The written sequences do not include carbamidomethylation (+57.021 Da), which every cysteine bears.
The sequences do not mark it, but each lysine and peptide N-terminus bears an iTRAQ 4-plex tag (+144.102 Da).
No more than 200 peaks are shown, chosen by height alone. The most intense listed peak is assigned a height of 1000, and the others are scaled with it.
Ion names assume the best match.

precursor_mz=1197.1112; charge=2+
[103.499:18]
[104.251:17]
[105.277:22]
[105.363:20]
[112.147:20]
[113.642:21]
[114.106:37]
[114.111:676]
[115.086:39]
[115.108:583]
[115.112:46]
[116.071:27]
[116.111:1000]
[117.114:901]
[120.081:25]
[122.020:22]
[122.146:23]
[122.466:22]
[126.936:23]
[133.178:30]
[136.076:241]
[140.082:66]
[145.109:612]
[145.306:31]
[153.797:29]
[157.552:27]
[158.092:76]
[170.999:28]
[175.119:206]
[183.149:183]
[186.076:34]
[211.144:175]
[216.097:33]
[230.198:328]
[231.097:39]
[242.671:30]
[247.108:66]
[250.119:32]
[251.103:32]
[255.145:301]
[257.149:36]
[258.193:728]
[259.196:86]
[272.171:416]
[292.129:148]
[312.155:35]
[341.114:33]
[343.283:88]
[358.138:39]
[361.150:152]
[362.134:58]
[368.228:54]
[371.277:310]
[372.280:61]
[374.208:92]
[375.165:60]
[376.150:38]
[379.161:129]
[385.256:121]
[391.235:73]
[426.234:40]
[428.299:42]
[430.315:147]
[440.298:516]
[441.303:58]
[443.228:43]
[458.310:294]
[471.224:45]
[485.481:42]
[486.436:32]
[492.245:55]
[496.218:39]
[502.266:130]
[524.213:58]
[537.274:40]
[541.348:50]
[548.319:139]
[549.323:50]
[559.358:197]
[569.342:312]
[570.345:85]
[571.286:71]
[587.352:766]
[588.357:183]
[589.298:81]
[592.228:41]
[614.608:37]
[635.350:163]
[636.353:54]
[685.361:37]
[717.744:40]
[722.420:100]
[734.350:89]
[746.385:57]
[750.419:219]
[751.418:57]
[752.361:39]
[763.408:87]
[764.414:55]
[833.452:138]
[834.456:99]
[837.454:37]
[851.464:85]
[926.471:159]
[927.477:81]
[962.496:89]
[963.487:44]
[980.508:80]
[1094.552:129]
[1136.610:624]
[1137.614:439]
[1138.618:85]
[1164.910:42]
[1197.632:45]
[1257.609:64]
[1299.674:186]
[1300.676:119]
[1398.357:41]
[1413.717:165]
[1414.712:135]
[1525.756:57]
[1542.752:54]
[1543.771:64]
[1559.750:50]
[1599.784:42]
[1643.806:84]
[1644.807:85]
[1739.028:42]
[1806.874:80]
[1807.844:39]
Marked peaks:
- y1 +R, 175.119
- y2 +P, 272.171
- y3 +L, 385.256
- y4 +Y, 548.319
- y5 +S, 635.350
- y6 +Q, 763.408
- y7 +Y, 926.471
- y9 +PI, 1136.610
- y10 +Y, 1299.674
- y11 +N, 1413.717
- y12 +E, 1542.752
- y13 +T, 1643.806
- y14 +Y, 1806.874
- b1 +L, 258.193
- b2 +L, 371.277
- b3 +S, 458.310
- b4 +E, 587.352
- b5 +Y, 750.419
- b6 +T, 851.464
- b7 +E, 980.508
- b8 +N, 1094.552
- b9 +Y, 1257.609
- y1-NH3, 158.092
- y2-NH3, 255.145
- y3-NH3, 368.228
- y6-NH3, 746.385
- b3-H2O, 440.298
- b4-H2O, 569.342
- b6-H2O, 833.452
- b7-H2O, 962.496
- a1, 230.198
- a2, 343.283
- a3, 430.315
- a4, 559.358
- a5, 722.420
- PI-CO internal, 183.149
- PI internal, 211.144
- QS internal, 216.097
- TE internal, 231.097
- SY internal, 251.103
- YQ internal, 292.129
- YQS-H2O internal, 361.150
- YPI internal, 374.208
- NYP internal, 375.165
- YQS internal, 379.161
- IYQS internal, 492.245
- PIYQ internal, 502.266
- YPIY internal, 537.274
- PIYQS internal, 589.298
- PIYQSY internal, 752.361
- immonium Y, 136.076
- tag ion, 145.109
- reporter, 114.106
- reporter, 114.111
- reporter, 115.108
- reporter, 115.112
- reporter, 116.111
- reporter, 117.114
- b1 M+1, 259.196
- b2 M+1, 372.280
- b3-H2O M+1, 441.303
- y4 M+1, 549.323
- b4-H2O M+1, 570.345
- b4 M+1, 588.357
- y5 M+1, 636.353
- b5 M+1, 751.418
- y6 M+1, 764.414
- b6-H2O M+1, 834.456
- y7 M+1, 927.477
- y9 M+1, 1137.614
- y9 M+2, 1138.618
- y10 M+1, 1300.676
- y11 M+1, 1414.712
- y13 M+1, 1644.807
Best match: LLSEYTENYPIYQSYLPR 99%
PTMs: only the fixed ones | Calculated monoisotopic mass: 2392.2073 Da | Precursor mass error: +0.2 ppm | Explained intensity: 87% | Bond coverage: 16 of 17 | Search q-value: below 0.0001 | From protein: Stabilizer of axonemal microtubules 1 (Saxo1, B1AXP3) | Measured neutral mass: 2392.208 Da

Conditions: Sample species: Mus musculus. Sample details: material: sperm; itraq mix: Cmtm4 knockout and wild type. Proteolysis was carried out with trypsin. Measured on Q Exactive.